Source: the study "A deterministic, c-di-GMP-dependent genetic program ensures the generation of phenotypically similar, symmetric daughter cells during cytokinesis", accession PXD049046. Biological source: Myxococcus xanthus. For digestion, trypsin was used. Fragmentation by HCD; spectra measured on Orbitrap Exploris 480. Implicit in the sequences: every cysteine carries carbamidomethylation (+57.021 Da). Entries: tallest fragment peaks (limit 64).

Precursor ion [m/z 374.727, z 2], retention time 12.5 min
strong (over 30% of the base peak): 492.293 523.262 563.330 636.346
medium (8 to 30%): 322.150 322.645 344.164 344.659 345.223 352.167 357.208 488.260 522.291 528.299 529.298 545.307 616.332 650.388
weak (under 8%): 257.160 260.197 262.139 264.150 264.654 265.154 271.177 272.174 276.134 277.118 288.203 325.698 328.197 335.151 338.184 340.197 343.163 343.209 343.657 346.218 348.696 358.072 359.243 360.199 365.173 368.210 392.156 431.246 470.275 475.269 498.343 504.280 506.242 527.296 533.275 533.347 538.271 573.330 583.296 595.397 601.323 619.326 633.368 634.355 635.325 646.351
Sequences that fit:
1. GKAFGIR | high, 98%
Chemical formula: C34H57N11O8; Share of listed intensity explained: 29%; Neutral mass: 747.439 Da
What each peak is: 288.203 y2, 345.223 y3, 492.293 y4, 563.330 y5, 346.218 y6(2+), 257.160 b3, 271.177 y2-NH3, 328.197 y3-NH3, 475.269 y4-NH3, 276.134 internal AFG